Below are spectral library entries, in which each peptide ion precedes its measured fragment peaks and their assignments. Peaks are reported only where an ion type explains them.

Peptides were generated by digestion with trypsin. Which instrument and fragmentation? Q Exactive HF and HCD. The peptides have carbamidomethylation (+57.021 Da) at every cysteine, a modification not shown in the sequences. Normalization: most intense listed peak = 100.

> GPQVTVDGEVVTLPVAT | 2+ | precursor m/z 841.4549
169.133 | 63 [PV-28 internal]
191.101 | 10 [y2]
197.128 | 88 [PV internal]
268.165 | 46 [PVA internal]
369.211 | 14 [y4-18]
382.207 | 18 [b4]
387.223 | 100 [y4]
483.252 | 13 [b5]
500.297 | 11 [y5]
564.310 | 15 [b6-18]
697.350 | 9 [b7]
883.399 | 17 [b9]
982.474 | 22 [b10]
1081.555 | 16 [b11]
1164.576 | 19 [b12-18]
1165.594 | 12 [b12-17]
1277.674 | 15 [b13-18]
1278.657 | 11 [b13-17]
1295.667 | 14 [b13]
Conf.: 0.99